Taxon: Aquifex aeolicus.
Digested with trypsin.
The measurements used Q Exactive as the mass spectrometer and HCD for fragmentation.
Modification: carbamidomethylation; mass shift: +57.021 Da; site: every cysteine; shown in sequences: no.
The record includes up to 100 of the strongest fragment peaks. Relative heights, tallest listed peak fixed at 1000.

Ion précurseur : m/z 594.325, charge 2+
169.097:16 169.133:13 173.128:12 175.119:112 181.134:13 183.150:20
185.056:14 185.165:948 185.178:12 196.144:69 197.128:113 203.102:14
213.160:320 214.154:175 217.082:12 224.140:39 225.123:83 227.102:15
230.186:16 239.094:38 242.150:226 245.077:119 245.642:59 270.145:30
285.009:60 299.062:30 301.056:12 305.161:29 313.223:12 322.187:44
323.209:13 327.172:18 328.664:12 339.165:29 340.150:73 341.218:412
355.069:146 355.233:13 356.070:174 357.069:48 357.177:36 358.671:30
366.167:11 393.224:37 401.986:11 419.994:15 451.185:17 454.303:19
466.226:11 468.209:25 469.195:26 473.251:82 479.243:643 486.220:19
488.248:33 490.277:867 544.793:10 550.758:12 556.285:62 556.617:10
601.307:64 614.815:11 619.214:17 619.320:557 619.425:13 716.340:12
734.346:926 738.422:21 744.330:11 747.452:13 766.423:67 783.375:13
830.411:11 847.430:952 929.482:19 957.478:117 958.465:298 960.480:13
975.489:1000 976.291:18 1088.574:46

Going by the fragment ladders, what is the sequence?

Taking the precursor at m/z 594.325 with its charge of 2+, we get a neutral mass of 1186.635 Da.

y fragments, read from the C-terminus, starting with one water and one proton (19.018):
y1 175.119: +156.101 = R
y2 322.187: +147.068 = F
y3 393.224: +71.037 = A
y4 490.277: +97.053 = P
y5 619.320: +129.043 = E
y6 734.346: +115.026 = D
y7 847.430: +113.084 = L/I
y8 975.489: +128.059 = Q
y9 1088.574: +113.085 = L/I
End of the y ladder to MH+: 99.07 = V

b series | from N-terminus | start H+ (1.007):
b2 213.160: +212.153 = a gap (could be L/I + V, in either order)
b3 341.218: +128.058 = Q
b4 454.303: +113.085 = L/I

The peptide matched here is VIQIDEPAFR; its mass is calculated as 1186.635 Da. These steps cannot tell L from I.

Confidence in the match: 0.99
Ions assigned: 169.10 [internal PA], 175.12 [y1], 185.17 [a2], 213.16 [b2], 214.15 [internal IQ-CO], 217.08 [internal DE-CO], 227.10 [internal EP], 242.15 [internal IQ], 245.08 [internal DE], 305.16 [y2-NH3], 313.22 [a3], 322.19 [y2], 323.21 [b3-H2O], 341.22 [b3], 355.23 [internal IQI], 357.18 [internal QID], 358.67 [y6-H2O^2+], 393.22 [y3], 454.30 [b4], 473.25 [y4-NH3], 479.24 [y8-H2O^2+], 486.22 [internal QIDE], 488.25 [y8^2+], 490.28 [y4], 544.79 [y9^2+], 601.31 [y5-H2O], 619.32 [y5], 716.34 [y6-H2O], 734.35 [y6], 830.41 [y7-NH3], 847.43 [y7], 957.48 [y8-H2O], 958.47 [y8-NH3], 975.49 [y8], 1088.57 [y9]